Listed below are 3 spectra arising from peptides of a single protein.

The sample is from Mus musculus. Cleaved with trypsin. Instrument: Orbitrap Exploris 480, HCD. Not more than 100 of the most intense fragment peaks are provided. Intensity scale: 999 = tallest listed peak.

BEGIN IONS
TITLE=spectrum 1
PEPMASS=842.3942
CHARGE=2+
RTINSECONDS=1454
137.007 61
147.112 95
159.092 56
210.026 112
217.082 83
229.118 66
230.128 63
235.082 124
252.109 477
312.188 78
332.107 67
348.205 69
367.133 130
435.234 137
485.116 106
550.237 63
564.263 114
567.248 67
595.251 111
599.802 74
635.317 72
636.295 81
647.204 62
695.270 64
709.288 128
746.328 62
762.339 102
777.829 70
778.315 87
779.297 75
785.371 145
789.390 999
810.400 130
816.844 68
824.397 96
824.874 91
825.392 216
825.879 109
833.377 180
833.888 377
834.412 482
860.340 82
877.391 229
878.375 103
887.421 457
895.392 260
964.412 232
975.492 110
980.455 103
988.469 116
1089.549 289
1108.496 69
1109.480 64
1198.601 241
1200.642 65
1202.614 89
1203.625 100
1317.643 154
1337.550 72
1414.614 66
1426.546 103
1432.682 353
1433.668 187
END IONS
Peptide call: NHN[+0.9840]DLNSVPQEPYR
Chance of being right: 0.99
Lower-ranked matches: none found
Peak assignments: internal DL = 229.118, b2-NH3 = 235.082, b2 = 252.109, b3 = 367.133, y3 = 435.234, b5 = 595.251, b6 = 709.288, b13-H2O^2 = 746.328, b7-H2O = 778.315, b7-NH3 = 779.297, y13^2 = 785.371, y6 = 789.390, precursor-H2O^2 = 833.377, precursor-NH3^2 = 833.888, b8-H2O = 877.391, b8-NH3 = 878.375, b8 = 895.392, y8 = 975.492, y9 = 1089.549, y10 = 1202.614, y10 isotope = 1203.625, y11 = 1317.643, y12 = 1432.682

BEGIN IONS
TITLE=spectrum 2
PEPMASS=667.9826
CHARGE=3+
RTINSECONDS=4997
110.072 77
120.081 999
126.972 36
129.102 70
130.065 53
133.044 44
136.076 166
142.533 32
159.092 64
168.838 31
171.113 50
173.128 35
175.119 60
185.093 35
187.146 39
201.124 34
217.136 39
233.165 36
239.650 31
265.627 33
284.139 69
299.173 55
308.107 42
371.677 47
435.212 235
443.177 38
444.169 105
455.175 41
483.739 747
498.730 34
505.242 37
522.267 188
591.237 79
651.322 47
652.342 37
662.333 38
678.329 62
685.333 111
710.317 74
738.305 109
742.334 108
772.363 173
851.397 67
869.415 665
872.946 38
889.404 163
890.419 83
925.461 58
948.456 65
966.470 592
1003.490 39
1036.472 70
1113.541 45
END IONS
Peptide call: IGQPWC[+57.0215]FFPPSYPSYR
Chance of being right: 0.99
Lower-ranked matches: none found
Peak assignments: imm F = 120.081, imm C(cam) = 133.044, imm Y = 136.076, imm W = 159.092, b2 = 171.113, y1 = 175.119, internal PS = 185.093, internal PW = 284.139, b3 = 299.173, internal C[+57.0215]F = 308.107, y7^2 = 435.212, internal PWC[+57.0215] = 444.169, internal C[+57.0215]FF = 455.175, y8^2 = 483.739, y4-NH3 = 505.242, y4 = 522.267, internal PWC[+57.0215]F = 591.237, y5 = 685.333, internal PWC[+57.0215]FF = 738.305, b6 = 742.334, y6 = 772.363, y7 = 869.415, b7 = 889.404, y8-H2O = 948.456, y8 = 966.470, b8 = 1036.472, y9 = 1113.541

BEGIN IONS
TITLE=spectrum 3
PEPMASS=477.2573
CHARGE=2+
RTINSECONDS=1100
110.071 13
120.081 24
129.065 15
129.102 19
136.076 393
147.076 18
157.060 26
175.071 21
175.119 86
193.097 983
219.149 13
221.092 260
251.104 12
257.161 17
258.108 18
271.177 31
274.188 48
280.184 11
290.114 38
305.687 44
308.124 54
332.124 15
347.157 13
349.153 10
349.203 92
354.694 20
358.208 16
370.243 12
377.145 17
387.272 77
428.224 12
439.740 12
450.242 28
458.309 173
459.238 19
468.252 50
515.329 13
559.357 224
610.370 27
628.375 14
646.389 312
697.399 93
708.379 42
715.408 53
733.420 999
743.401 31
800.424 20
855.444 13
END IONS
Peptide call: GYSSTAIVR
Chance of being right: 0.99
Lower-ranked matches: none found
Peak assignments: imm Y = 136.076, internal SS-CO = 147.076, internal SS-H2O = 157.060, internal SS = 175.071, y1 = 175.119, a2 = 193.097, b2 = 221.092, internal YS = 251.104, y2-NH3 = 257.161, y5-H2O^2 = 271.177, y2 = 274.188, y5^2 = 280.184, b3-H2O = 290.114, b3 = 308.124, internal SSTA = 347.157, y7-H2O^2 = 358.208, y3-NH3 = 370.243, b4-H2O = 377.145, y3 = 387.272, y8-H2O^2 = 439.740, y4 = 458.309, precursor-H2O^2 = 468.252, y5 = 559.357, y6-H2O = 628.375, y6 = 646.389, y7-H2O = 715.408, y7 = 733.420

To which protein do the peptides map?
Lysosomal alpha-glucosidase (Gaa, P70699).

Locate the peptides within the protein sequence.
IGQPWCFFPPSYPSYR (122-137), GYSSTAIVR (377-385), NHNDLNSVPQEPYR (673-686).

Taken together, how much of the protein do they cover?
They cover 4% of the protein, 39 of its 953 residues.